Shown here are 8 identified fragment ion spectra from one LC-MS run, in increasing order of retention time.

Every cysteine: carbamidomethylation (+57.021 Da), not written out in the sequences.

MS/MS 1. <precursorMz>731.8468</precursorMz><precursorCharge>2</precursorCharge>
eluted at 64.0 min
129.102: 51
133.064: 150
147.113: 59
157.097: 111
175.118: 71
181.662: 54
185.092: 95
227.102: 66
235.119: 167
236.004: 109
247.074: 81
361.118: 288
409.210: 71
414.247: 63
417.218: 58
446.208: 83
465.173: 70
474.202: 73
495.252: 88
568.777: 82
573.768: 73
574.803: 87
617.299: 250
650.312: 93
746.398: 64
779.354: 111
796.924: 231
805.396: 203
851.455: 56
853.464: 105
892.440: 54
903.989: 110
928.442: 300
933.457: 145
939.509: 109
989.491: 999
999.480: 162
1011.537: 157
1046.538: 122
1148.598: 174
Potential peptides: {"MDNLPIESAESTR": "99%"}
Source protein: Methyltransferase domain-containing protein (Rv2423, P71925) | Location: 1-13 | Residues the ladder does not order: M1-D2, S8-T12
Fragment matches:
129.102: 51 [?]
133.064: 150 [?]
147.113: 59 [?]
157.097: 111 [?]
175.118: 71 [y1+]
181.662: 54 [?]
185.092: 95 [?]
227.102: 66 [?]
235.119: 167 [?]
236.004: 109 [?]
247.074: 81 [b2+]
361.118: 288 [b3+]
409.210: 71 [?]
414.247: 63 [?]
417.218: 58 [?]
446.208: 83 [a4+]
465.173: 70 [?]
474.202: 73 [b4+]
495.252: 88 [y9++]
568.777: 82 [?]
573.768: 73 [?]
574.803: 87 [?]
617.299: 250 [?]
650.312: 93 [y6+]
746.398: 64 [?]
779.354: 111 [y7+]
796.924: 231 [?]
805.396: 203 [?]
851.455: 56 [?]
853.464: 105 [?]
892.440: 54 [y8+]
903.989: 110 [?]
928.442: 300 [?]
933.457: 145 [?]
939.509: 109 [?]
989.491: 999 [y9+]
999.480: 162 [?]
1011.537: 157 [?]
1046.538: 122 [?]
1148.598: 174 [?]
Likely also present: IGVM[Oxidation]LQGGGGYPAAR/2 at m/z 731.88, with y4+ (414.247), b4+ (417.218), y9+ (805.396), y10+ (933.457), y11+ (1046.538)

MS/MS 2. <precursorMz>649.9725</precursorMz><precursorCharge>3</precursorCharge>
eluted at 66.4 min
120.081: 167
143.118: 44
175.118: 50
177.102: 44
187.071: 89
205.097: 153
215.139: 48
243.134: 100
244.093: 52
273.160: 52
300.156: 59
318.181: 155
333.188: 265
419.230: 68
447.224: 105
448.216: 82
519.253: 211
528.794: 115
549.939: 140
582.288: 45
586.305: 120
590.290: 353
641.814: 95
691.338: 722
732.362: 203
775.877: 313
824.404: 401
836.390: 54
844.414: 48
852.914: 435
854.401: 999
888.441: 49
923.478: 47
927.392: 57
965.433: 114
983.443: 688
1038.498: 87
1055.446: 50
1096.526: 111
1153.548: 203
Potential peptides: {"GGEGPSYEDLVETEGRPR": "90%"}
Source protein: Methionine synthase (metH, O33259) | Location: 956-973 | Residues the ladder does not order: G1-E3, Y7-E8, L10-P17
Fragment matches:
120.081: 167 [?]
143.118: 44 [?]
175.118: 50 [y1+]
177.102: 44 [?]
187.071: 89 [?]
205.097: 153 [?]
215.139: 48 [?]
243.134: 100 [?]
244.093: 52 [b3+]
273.160: 52 [?]
300.156: 59 [?]
318.181: 155 [?]
333.188: 265 [?]
419.230: 68 [?]
447.224: 105 [?]
448.216: 82 [?]
519.253: 211 [?]
528.794: 115 [y9++]
549.939: 140 [?]
582.288: 45 [?]
586.305: 120 [y10++]
590.290: 353 [?]
641.814: 95 [?]
691.338: 722 [?]
732.362: 203 [y12++]
775.877: 313 [y13++]
824.404: 401 [y14++]
836.390: 54 [?]
844.414: 48 [?]
852.914: 435 [y15++]
854.401: 999 [?]
888.441: 49 [?]
923.478: 47 [?]
927.392: 57 [?]
965.433: 114 [?]
983.443: 688 [?]
1038.498: 87 [?]
1055.446: 50 [?]
1096.526: 111 [?]
1153.548: 203 [?]
Likely also present: FGLEYTAADGTR/2 at m/z 650.81, with b2+ (205.097), b3+ (318.181), y3+ (333.188), b4+ (447.224), y4+ (448.216), y5+ (519.253), y6+ (590.290), y7+ (691.338), y8+ (854.401), y9+ (983.443), y10+ (1096.526), y11+ (1153.548)

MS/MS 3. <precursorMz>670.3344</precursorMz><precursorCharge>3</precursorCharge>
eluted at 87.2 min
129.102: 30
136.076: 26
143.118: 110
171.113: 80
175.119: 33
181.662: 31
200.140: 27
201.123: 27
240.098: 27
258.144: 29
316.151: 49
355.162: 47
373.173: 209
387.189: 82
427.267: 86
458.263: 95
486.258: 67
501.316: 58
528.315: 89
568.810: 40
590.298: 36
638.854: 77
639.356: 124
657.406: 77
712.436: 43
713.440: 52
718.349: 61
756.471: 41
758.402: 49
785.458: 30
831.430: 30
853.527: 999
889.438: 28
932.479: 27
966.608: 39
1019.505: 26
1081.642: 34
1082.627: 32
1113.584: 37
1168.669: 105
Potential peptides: {"RPYPPFMTSTLQQEASR": "90%"}
Source protein: DNA topoisomerase 1 (topA, P9WG49) | Location: 302-318 | Residues the ladder does not order: R1-F6, Q13-S16
Fragment matches:
129.102: 30 [?]
136.076: 26 [imm Y]
143.118: 110 [?]
171.113: 80 [?]
175.119: 33 [y1+]
181.662: 31 [?]
200.140: 27 [?]
201.123: 27 [?]
240.098: 27 [?]
258.144: 29 [?]
316.151: 49 [?]
355.162: 47 [?]
373.173: 209 [?]
387.189: 82 [?]
427.267: 86 [?]
458.263: 95 [?]
486.258: 67 [?]
501.316: 58 [?]
528.315: 89 [?]
568.810: 40 [?]
590.298: 36 [y5+]
638.854: 77 [?]
639.356: 124 [?]
657.406: 77 [?]
712.436: 43 [?]
713.440: 52 [?]
718.349: 61 [y6+]
756.471: 41 [?]
758.402: 49 [b6+]
785.458: 30 [?]
831.430: 30 [y7+]
853.527: 999 [?]
889.438: 28 [b7+]
932.479: 27 [y8+]
966.608: 39 [?]
1019.505: 26 [y9+]
1081.642: 34 [?]
1082.627: 32 [?]
1113.584: 37 [?]
1168.669: 105 [?]
Likely also present: AVSDIPVGVGLGVR/2 at m/z 669.89, with b2+ (171.113), b3+ (258.144), b4+ (373.173), b5+ (486.258), y5+ (501.316), y7+ (657.406), y8+ (756.471), y9+ (853.527), y10+ (966.608), y11+ (1081.642), y12+ (1168.669)

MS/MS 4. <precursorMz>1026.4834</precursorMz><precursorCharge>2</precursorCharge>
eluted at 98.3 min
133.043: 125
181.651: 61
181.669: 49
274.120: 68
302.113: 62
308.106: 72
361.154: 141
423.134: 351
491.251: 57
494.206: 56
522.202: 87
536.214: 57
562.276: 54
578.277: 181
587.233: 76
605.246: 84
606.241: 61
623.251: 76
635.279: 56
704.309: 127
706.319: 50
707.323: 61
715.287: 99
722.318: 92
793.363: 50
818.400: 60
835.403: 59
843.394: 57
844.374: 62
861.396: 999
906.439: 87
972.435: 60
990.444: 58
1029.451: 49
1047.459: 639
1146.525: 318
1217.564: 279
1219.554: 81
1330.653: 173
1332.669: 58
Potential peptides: {"SLCFDVLAVGEPGESSEQK": "99%"}
Source protein: NAD-specific glutamate dehydrogenase (gdh, O53203) | Location: 1553-1571 | Residues the ladder does not order: S1-C3, F4-D5, P12-G13, S16-K19
Fragment matches:
133.043: 125 [imm C(cam)]
181.651: 61 [?]
181.669: 49 [?]
274.120: 68 [LC internal]
302.113: 62 [?]
308.106: 72 [CF internal]
361.154: 141 [b3+]
423.134: 351 [CFD internal]
491.251: 57 [y4+]
494.206: 56 [?]
522.202: 87 [CFDV internal]
536.214: 57 [LCFD internal]
562.276: 54 [?]
578.277: 181 [y5+]
587.233: 76 [PGESSE internal]
605.246: 84 [b5-H2O+]
606.241: 61 [?]
623.251: 76 [b5+]
635.279: 56 [?]
704.309: 127 [b6-H2O+]
706.319: 50 [?]
707.323: 61 [y6+]
715.287: 99 [?]
722.318: 92 [b6+]
793.363: 50 [?]
818.400: 60 [?]
835.403: 59 [b7+]
843.394: 57 [y8-H2O+]
844.374: 62 [y8-NH3+]
861.396: 999 [y8+]
906.439: 87 [b8+]
972.435: 60 [y9-H2O+]
990.444: 58 [y9+]
1029.451: 49 [y10-H2O+]
1047.459: 639 [y10+]
1146.525: 318 [y11+]
1217.564: 279 [y12+]
1219.554: 81 [?]
1330.653: 173 [y13+]
1332.669: 58 [?]

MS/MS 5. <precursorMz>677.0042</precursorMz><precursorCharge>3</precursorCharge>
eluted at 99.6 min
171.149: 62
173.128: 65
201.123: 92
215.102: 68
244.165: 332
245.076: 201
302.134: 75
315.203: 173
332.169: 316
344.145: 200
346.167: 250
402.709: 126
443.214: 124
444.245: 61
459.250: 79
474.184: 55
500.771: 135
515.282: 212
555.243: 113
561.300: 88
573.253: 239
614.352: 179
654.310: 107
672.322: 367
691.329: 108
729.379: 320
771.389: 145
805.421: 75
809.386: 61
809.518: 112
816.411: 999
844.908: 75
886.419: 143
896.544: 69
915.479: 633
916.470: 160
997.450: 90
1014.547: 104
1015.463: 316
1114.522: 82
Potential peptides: {"VTQDEVVDEVVSDVAEAPK": "99%"}
Source protein: DNA gyrase subunit B (gyrB, P9WG45) | Location: 213-231 | Residues the ladder does not order: V1-T2, Q3-E5, P18-K19
Fragment matches:
171.149: 62 [?]
173.128: 65 [a2+]
201.123: 92 [b2+]
215.102: 68 [VD internal]
244.165: 332 [y2+]
245.076: 201 [DE internal]
302.134: 75 [VSD internal]
315.203: 173 [y3+]
332.169: 316 [?]
344.145: 200 [DEV internal]
346.167: 250 [?]
402.709: 126 [?]
443.214: 124 [DEVV internal]
444.245: 61 [y4+]
459.250: 79 [?]
474.184: 55 [TQDE internal]
500.771: 135 [?]
515.282: 212 [y5+]
555.243: 113 [b5-H2O+]
561.300: 88 [?]
573.253: 239 [b5+]
614.352: 179 [y6+]
654.310: 107 [b6-H2O+]
672.322: 367 [b6+]
691.329: 108 [?]
729.379: 320 [y7+]
771.389: 145 [b7+]
805.421: 75 [?]
809.386: 61 [?]
809.518: 112 [?]
816.411: 999 [y8+]
844.908: 75 [?]
886.419: 143 [b8+]
896.544: 69 [?]
915.479: 633 [y9+]
916.470: 160 [?]
997.450: 90 [b9-H2O+]
1014.547: 104 [y10+]
1015.463: 316 [b9+]
1114.522: 82 [b10+]

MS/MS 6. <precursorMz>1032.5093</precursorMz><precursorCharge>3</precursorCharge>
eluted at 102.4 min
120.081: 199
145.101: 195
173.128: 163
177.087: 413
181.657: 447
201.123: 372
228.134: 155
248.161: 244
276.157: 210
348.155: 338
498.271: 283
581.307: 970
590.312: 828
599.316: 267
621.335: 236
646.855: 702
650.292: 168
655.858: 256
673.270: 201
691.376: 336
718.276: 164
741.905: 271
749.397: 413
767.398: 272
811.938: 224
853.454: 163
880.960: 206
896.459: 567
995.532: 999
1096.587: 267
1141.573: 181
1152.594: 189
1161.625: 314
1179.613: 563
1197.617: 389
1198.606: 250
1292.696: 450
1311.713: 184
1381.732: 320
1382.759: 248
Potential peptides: {"AAVIHEQFVTTLATSASSYADTEAANAVVTG": "90%"}
Source protein: PE family protein PE31 (PE31, I6YG87) | Location: 68-98 | Residues the ladder does not order: A1-E6, S15-V28, T30-G31
Fragment matches:
120.081: 199 [imm F]
145.101: 195 [?]
173.128: 163 [VT-CO internal]
177.087: 413 [y2+]
181.657: 447 [?]
201.123: 372 [VT internal]
228.134: 155 [?]
248.161: 244 [?]
276.157: 210 [y3+]
348.155: 338 [?]
498.271: 283 [b9++]
581.307: 970 [?]
590.312: 828 [b11-H2O++]
599.316: 267 [b11++]
621.335: 236 [b6+]
646.855: 702 [b12-H2O++]
650.292: 168 [?]
655.858: 256 [b12++]
673.270: 201 [?]
691.376: 336 [b13++]
718.276: 164 [?]
741.905: 271 [b14++]
749.397: 413 [b7+]
767.398: 272 [?]
811.938: 224 [b16-H2O++]
853.454: 163 [?]
880.960: 206 [?]
896.459: 567 [b8+]
995.532: 999 [b9+]
1096.587: 267 [b10+]
1141.573: 181 [?]
1152.594: 189 [?]
1161.625: 314 [?]
1179.613: 563 [b11-H2O+]
1197.617: 389 [b11+]
1198.606: 250 [?]
1292.696: 450 [b12-H2O+]
1311.713: 184 [?]
1381.732: 320 [b13+]
1382.759: 248 [?]

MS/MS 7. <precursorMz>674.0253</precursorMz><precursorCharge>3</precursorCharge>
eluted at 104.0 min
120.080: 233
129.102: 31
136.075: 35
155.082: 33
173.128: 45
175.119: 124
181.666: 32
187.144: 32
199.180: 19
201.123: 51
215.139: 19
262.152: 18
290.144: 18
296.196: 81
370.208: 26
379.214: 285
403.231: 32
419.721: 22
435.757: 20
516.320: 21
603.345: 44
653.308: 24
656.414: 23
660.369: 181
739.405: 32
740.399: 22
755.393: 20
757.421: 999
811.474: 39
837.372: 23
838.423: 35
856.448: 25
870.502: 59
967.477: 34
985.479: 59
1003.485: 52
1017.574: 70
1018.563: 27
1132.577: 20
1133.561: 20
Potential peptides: {"VTIIDSGSTEFLPGSLIDR": "99%"}
Source protein: DNA-directed RNA polymerase subunit beta' (rpoC, P9WGY7) | Location: 1165-1183 | Residues the ladder does not order: V1-T2, I3-E10
Fragment matches:
120.080: 233 [imm F]
129.102: 31 [?]
136.075: 35 [?]
155.082: 33 [PG internal]
173.128: 45 [a2+]
175.119: 124 [y1+]
181.666: 32 [?]
187.144: 32 [TI-CO internal]
199.180: 19 [?]
201.123: 51 [b2+]
215.139: 19 [TI internal]
262.152: 18 [?]
290.144: 18 [y2+]
296.196: 81 [b3-H2O+]
370.208: 26 [y7-H2O++]
379.214: 285 [y7++]
403.231: 32 [y3+]
419.721: 22 [?]
435.757: 20 [y8++]
516.320: 21 [y4+]
603.345: 44 [y5+]
653.308: 24 [?]
656.414: 23 [?]
660.369: 181 [y6+]
739.405: 32 [y7-H2O+]
740.399: 22 [y7-NH3+]
755.393: 20 [b8-H2O+]
757.421: 999 [y7+]
811.474: 39 [?]
837.372: 23 [?]
838.423: 35 [?]
856.448: 25 [b9-H2O+]
870.502: 59 [y8+]
967.477: 34 [?]
985.479: 59 [b10-H2O+]
1003.485: 52 [b10+]
1017.574: 70 [y9+]
1018.563: 27 [?]
1132.577: 20 [?]
1133.561: 20 [?]

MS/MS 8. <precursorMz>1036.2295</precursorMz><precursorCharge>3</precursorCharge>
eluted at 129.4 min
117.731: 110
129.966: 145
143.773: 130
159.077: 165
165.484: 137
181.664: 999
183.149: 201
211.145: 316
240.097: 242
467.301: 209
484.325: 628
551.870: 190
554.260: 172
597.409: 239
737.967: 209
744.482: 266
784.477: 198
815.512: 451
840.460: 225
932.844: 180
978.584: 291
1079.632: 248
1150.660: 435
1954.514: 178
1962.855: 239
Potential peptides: {"SAEQPTIIYTLTDEAPLLATYAFLPIVR": "90%"}
Source protein: Isocitrate dehydrogenase [NADP] 2 (icd-2, O53611) | Location: 2-29 | Residues the ladder does not order: S1-A2, E3-I8, Y9-L18, P25-R28
Fragment matches:
117.731: 110 [?]
129.966: 145 [?]
143.773: 130 [?]
159.077: 165 [b2+]
165.484: 137 [?]
181.664: 999 [?]
183.149: 201 [PL-CO internal]
211.145: 316 [PL internal]
240.097: 242 [?]
467.301: 209 [y4-NH3+]
484.325: 628 [y4+]
551.870: 190 [?]
554.260: 172 [?]
597.409: 239 [y5+]
737.967: 209 [?]
744.482: 266 [y6+]
784.477: 198 [?]
815.512: 451 [y7+]
840.460: 225 [b8+]
932.844: 180 [?]
978.584: 291 [y8+]
1079.632: 248 [y9+]
1150.660: 435 [y10+]
1954.514: 178 [?]
1962.855: 239 [?]

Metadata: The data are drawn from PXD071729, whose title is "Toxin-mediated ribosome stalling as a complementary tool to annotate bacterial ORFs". The sample was taken from Mycobacterium tuberculosis H37Rv. The digestion used trypsin. These spectra were measured on Orbitrap Eclipse.